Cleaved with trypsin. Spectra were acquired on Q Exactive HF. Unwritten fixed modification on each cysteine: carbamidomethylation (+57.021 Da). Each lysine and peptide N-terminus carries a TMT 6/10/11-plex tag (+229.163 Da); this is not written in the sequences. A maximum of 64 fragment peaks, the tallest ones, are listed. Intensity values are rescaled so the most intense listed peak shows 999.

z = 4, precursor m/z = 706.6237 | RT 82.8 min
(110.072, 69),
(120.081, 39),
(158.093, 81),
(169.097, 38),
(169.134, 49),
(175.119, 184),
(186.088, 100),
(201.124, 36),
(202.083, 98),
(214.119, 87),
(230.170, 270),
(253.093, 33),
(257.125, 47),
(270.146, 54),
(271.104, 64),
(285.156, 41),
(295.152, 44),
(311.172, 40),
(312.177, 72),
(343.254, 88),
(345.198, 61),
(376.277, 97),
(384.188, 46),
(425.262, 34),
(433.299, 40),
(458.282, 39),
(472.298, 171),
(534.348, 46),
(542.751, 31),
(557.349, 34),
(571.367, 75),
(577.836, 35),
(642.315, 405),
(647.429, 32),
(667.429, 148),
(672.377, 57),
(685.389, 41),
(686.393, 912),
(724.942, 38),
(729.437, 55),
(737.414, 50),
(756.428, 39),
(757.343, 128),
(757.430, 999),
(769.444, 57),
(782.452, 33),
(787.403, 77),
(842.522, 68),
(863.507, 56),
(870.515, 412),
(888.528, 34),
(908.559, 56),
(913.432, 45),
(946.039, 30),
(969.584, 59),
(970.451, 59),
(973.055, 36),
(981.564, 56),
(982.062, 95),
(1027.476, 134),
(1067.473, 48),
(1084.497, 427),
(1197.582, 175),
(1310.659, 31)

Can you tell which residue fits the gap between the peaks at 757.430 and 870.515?
The spacing of 113.085 matches leucine or isoleucine (L/I), whose residue mass is 113.084.

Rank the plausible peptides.
LEVDAIVNAANSSLLGGGGVDGCIHR
Conf.: very high, 99%

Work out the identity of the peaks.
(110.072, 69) imm. H,
(120.081, 39) n/a,
(158.093, 81) y1-NH3,
(169.097, 38) n/a,
(169.134, 49) n/a,
(175.119, 184) y1,
(186.088, 100) internal NA,
(201.124, 36) internal SL,
(202.083, 98) internal NS,
(214.119, 87) internal VN,
(230.170, 270) tag ion,
(253.093, 33) n/a,
(257.125, 47) internal NAA,
(270.146, 54) n/a,
(271.104, 64) n/a,
(285.156, 41) internal VNA,
(295.152, 44) y2-NH3,
(311.172, 40) n/a,
(312.177, 72) y2,
(343.254, 88) b1,
(345.198, 61) n/a,
(376.277, 97) n/a,
(384.188, 46) n/a,
(425.262, 34) y3,
(433.299, 40) n/a,
(458.282, 39) n/a,
(472.298, 171) b2,
(534.348, 46) n/a,
(542.751, 31) y11(2+),
(557.349, 34) n/a,
(571.367, 75) b3,
(577.836, 35) n/a,
(642.315, 405) y5,
(647.429, 32) n/a,
(667.429, 148) n/a,
(672.377, 57) n/a,
(685.389, 41) n/a,
(686.393, 912) b4,
(724.942, 38) n/a,
(729.437, 55) a5,
(737.414, 50) n/a,
(756.428, 39) n/a,
(757.343, 128) y6,
(757.430, 999) b5,
(769.444, 57) n/a,
(782.452, 33) n/a,
(787.403, 77) n/a,
(842.522, 68) a6,
(863.507, 56) n/a,
(870.515, 412) b6,
(888.528, 34) n/a,
(908.559, 56) n/a,
(913.432, 45) y8,
(946.039, 30) n/a,
(969.584, 59) b7,
(970.451, 59) y9,
(973.055, 36) n/a,
(981.564, 56) n/a,
(982.062, 95) n/a,
(1027.476, 134) y10,
(1067.473, 48) y11-NH3,
(1084.497, 427) y11,
(1197.582, 175) y12,
(1310.659, 31) y13

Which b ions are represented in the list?
b1, b2, b3, b4, b5, b6 and b7.

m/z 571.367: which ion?
Identity of m/z 571.367: b3 - the first 3 residues (LEV), charge 1+.

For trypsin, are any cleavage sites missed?
No missed sites.

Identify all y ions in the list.
y1, y2, y3, y5, y6, y8, y9, y10, y11, y12 and y13.